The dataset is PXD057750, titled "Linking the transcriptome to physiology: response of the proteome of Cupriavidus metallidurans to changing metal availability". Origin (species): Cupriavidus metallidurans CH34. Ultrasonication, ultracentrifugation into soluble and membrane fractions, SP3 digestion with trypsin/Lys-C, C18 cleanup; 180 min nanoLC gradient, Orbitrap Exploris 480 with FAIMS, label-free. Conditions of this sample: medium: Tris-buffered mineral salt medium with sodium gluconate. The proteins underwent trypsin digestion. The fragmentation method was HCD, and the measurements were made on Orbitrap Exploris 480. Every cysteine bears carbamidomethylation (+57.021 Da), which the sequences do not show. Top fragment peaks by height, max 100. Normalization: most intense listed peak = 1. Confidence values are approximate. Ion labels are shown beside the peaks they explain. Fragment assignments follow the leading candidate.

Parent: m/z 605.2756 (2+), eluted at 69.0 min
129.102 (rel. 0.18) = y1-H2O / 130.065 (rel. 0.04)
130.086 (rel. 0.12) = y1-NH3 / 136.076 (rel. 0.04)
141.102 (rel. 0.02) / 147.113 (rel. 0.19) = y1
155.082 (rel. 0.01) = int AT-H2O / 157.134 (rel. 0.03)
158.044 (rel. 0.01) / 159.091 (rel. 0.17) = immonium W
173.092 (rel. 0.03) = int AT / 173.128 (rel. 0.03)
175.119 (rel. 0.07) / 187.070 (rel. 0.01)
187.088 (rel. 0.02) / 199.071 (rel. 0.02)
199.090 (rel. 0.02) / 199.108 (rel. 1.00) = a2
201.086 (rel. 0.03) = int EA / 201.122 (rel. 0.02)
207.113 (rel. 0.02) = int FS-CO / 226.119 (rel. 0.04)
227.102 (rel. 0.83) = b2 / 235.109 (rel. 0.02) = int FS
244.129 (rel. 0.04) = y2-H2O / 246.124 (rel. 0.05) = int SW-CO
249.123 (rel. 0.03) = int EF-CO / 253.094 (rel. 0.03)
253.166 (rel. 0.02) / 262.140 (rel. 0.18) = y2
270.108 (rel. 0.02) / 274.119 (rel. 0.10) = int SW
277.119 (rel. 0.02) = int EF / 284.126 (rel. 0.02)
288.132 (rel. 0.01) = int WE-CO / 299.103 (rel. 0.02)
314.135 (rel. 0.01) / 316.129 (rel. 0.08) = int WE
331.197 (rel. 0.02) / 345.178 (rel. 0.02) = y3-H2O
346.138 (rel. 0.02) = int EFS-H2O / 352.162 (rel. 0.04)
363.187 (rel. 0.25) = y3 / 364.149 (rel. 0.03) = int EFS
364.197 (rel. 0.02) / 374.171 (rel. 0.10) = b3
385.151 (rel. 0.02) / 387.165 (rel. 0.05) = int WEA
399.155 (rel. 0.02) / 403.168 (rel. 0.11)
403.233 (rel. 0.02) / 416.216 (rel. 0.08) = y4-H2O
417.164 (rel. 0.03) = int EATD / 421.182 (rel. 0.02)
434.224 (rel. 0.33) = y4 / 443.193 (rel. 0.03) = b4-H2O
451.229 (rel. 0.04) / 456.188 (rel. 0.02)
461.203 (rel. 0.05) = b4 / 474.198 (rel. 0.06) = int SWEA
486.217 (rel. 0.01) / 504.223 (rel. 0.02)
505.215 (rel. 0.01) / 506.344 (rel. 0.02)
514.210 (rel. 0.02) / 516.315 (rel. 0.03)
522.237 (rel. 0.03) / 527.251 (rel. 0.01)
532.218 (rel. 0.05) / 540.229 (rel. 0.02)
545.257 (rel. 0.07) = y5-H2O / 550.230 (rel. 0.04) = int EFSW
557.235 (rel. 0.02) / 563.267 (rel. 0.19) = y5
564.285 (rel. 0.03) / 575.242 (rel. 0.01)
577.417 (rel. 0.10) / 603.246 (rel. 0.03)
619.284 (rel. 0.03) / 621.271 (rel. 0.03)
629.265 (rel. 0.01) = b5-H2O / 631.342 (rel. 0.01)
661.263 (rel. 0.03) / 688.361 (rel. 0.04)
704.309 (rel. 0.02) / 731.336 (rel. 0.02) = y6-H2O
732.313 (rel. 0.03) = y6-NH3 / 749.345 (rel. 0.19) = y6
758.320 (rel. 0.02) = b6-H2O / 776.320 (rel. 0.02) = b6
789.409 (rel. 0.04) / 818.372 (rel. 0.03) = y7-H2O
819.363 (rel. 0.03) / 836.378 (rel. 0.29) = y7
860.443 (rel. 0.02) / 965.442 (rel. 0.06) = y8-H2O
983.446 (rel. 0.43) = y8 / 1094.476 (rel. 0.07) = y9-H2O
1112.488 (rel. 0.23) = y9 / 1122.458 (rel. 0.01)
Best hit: PEFSWEATDK (99%)
Chemical formula: C55H76N12O19
Theoretical neutral mass: 1208.5350 Da
Error: +1.4 ppm
Explained intensity: 80%
Bond coverage: 9 of 9
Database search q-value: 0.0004
Observed mass: 1208.537 Da
Cleavage: one end was not made by the enzyme